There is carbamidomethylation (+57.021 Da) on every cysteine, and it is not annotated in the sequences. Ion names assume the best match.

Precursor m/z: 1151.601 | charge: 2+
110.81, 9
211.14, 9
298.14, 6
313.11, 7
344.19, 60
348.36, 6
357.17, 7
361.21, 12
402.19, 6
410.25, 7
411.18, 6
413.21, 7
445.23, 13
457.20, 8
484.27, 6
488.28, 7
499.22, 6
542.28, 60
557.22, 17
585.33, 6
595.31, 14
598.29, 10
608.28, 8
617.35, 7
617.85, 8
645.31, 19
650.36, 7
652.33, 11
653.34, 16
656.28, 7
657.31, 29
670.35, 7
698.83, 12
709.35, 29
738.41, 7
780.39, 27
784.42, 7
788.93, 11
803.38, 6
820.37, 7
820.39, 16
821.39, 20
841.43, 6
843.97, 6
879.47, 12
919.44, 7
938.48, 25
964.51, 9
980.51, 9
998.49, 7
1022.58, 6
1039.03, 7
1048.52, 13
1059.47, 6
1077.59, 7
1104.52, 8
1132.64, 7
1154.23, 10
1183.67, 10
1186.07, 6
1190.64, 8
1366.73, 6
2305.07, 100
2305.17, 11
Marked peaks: 344.19 is y3 | 445.23 is y4 | 542.28 is y5 | 595.31 is int PIADPT | 617.35 is b11(2+) | 645.31 is y12-H2O(2+) | 657.31 is y6 | 841.43 is y8 | 938.48 is y9 | 1132.64 is b10
Peptide: ALQLLDEVLHTMPIADPTPLD
Estimated confidence: fairly high, 90%
Modifications: none
Theoretical neutral mass: 2301.1926 Da
Share of listed intensity explained: 29%
Residues whose order the peaks leave open: A1-H10, I14-A15, P19-D21

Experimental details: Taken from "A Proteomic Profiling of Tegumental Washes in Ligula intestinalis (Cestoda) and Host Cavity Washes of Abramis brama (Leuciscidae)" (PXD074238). Digestion: trypsin. Measurements were performed with timsTOF Pro as the instrument.